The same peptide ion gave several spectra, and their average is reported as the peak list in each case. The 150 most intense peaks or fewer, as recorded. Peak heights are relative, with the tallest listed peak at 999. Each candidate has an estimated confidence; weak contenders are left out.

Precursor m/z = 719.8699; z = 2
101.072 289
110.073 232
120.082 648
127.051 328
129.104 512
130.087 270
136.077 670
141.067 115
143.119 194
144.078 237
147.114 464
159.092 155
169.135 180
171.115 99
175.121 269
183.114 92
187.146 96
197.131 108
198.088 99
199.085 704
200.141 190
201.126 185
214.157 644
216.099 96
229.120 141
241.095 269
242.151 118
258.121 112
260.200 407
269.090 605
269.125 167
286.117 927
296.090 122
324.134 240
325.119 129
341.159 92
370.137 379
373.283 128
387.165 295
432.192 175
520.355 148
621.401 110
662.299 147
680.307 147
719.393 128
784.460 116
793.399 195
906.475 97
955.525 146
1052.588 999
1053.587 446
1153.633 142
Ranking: {"[Carbamidomethyl]-NNTPGNYTFILK": "very strong"}
Formula: C65H99N17O20; Monoisotopic mass: 1437.7252 Da; Intensity explained: 60%; Protein's organism: Escherichia coli; Order not shown by the fragments: N1-N2, G5-N6
Fragment matches: 1052.588 y9, 286.117 b2, 136.077 imm(Y), 120.082 imm(F), 269.090 b2-NH3, 129.104 y1-H2O, 147.114 y1, 1053.587 y9 M+1, 260.200 y2, 370.137 b3-NH3, 387.165 b3, 130.087 y1-NH3, 144.078 a1, 432.192 internal PGNY, 269.125 internal PGN, 520.355 y4, 680.307 internal PGNYTF, 955.525 y8, 1153.633 y10, 373.283 y3, 784.460 y6, 258.121 a2, 621.401 y5, 198.088 internal NT-H2O, 216.099 internal NT

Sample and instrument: The origin of the sample is Escherichia coli. MS2 fragmentation method: HCD.